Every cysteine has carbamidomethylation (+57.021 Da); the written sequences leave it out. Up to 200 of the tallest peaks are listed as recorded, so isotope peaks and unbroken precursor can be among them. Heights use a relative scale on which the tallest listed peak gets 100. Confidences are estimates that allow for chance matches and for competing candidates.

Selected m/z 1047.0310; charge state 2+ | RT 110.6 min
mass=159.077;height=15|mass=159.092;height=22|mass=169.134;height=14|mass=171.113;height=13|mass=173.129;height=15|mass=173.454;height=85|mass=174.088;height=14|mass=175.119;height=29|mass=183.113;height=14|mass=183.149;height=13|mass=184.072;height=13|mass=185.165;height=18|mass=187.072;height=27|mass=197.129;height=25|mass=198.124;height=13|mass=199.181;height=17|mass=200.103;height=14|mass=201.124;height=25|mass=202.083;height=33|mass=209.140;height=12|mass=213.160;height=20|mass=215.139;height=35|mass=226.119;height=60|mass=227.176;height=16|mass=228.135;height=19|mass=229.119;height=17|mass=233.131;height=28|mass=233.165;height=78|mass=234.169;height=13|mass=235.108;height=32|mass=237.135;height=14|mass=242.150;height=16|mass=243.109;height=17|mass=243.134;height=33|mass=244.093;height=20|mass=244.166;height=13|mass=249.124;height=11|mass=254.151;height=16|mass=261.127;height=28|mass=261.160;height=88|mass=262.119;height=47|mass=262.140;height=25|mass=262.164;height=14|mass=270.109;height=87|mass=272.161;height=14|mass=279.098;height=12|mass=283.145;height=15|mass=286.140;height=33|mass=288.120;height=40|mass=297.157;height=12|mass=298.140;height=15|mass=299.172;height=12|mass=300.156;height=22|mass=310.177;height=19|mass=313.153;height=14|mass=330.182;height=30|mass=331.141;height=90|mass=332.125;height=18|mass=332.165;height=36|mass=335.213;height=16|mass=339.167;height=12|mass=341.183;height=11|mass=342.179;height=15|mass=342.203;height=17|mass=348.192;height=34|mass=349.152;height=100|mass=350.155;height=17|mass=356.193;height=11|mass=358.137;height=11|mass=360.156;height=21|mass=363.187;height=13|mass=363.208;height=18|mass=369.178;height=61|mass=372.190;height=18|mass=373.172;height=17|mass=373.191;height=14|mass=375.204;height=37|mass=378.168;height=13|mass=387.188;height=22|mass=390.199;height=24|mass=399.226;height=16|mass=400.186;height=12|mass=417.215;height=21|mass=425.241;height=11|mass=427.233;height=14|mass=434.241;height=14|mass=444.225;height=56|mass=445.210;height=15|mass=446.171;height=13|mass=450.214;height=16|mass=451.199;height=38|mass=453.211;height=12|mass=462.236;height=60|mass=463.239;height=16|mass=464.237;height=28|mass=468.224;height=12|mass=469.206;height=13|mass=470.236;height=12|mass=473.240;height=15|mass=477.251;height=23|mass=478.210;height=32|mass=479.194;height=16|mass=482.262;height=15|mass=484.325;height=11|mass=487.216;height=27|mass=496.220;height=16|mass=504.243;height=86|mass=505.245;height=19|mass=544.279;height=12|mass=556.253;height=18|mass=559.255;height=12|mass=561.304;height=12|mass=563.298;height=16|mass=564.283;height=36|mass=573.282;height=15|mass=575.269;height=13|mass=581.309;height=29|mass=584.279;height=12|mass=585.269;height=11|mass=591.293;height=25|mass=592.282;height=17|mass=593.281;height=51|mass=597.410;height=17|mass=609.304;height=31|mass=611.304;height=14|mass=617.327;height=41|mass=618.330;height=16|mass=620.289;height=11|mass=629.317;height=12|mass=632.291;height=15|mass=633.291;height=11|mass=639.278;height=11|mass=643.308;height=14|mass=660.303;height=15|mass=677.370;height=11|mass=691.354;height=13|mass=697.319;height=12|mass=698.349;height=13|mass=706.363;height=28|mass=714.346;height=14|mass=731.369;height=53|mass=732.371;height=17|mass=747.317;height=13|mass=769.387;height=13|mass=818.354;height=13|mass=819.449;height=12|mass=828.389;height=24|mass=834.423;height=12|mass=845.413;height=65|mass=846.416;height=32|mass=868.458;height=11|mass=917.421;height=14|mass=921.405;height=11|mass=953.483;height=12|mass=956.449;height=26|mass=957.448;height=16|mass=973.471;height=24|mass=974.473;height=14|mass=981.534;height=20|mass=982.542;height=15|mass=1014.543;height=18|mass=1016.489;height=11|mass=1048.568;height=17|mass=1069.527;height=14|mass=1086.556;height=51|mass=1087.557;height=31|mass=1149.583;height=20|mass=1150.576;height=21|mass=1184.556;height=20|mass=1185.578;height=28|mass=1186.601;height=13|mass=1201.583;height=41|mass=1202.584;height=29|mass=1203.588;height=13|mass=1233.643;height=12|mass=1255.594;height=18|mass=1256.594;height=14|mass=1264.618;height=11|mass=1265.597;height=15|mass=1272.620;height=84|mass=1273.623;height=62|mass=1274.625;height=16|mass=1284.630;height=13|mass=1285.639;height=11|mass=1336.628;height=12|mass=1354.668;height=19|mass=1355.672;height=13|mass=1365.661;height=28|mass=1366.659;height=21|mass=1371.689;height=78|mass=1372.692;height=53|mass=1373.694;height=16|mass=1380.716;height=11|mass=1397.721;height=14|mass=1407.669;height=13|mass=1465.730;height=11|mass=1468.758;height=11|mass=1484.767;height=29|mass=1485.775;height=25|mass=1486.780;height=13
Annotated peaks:
262.140: y2 +DK
390.199: y3 +Q
504.243: y4 +N
617.327: y5 +L
731.369: y6 +N
845.413: y7 +N
973.471: y8 +Q
1086.556: y9 +L
1201.583: y10 +D
1272.620: y11 +A
1371.689: y12 +V
1484.767: y13 +I
261.160: b2 +IF
375.204: b3 +N
462.236: b4 +S
609.304: b5 +F
372.190: y3-H2O
373.172: y3-NH3
487.216: y4-NH3
714.346: y6-NH3
828.389: y7-NH3
956.449: y8-NH3
1069.527: y9-NH3
1184.556: y10-NH3
1255.594: y11-NH3
1354.668: y12-NH3
444.225: b4-H2O
445.210: b4-NH3
591.293: b5-H2O
592.282: b5-NH3
233.165: a2
434.241: a4
581.309: a5
286.140: int VAD
300.156: int ADL
330.182: int SFI-H2O
331.141: int FNS-H2O
342.179: int NNL
348.192: int SFI
349.152: int FNS
356.193: int LQN
358.137: int NQD
399.226: int IVAD
470.236: int LQNN
496.220: int FNSF
234.169: a2 iso1
262.164: b2 iso1
350.155: int FNS iso1
463.239: b4 iso1
505.245: y4 iso1
618.330: y5 iso1
732.371: y6 iso1
846.416: y7 iso1
957.448: y8-NH3 iso1
974.473: y8 iso1
1087.557: y9 iso1
1202.584: y10 iso1
1203.588: y10 iso2
1256.594: y11-NH3 iso1
1273.623: y11 iso1
1274.625: y11 iso2
1355.672: y12-NH3 iso1
1372.692: y12 iso1
1373.694: y12 iso2
1485.775: y13 iso1
1486.780: y13 iso2
Sequence: IFNSFIVADLQNNLNQDK
Reliability: probable
Formula: C93H145N25O30 | Explained intensity: 45% | Cleavages seen: 15 of 17 | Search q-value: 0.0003 | Source protein: FtsX extracellular domain-containing protein (HMPREF0397_1429, D5RDZ4) | Location: 51-68 | Organism: Fusobacterium nucleatum | Measured neutral mass: 2092.047 Da | Order not fixed by the main ion series: I1-F2, D17-K18

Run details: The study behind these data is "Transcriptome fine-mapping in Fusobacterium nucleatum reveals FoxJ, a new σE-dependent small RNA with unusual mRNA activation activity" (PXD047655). The sample was obtained from Fusobacterium nucleatum subsp. nucleatum ATCC 23726. Recorded for this sample: strain: ATCC 23726; material: cells; genome: NZ_CP028109.1. Protein digestion was performed with trypsin. Fragmentation: HCD; instrument: Orbitrap Fusion.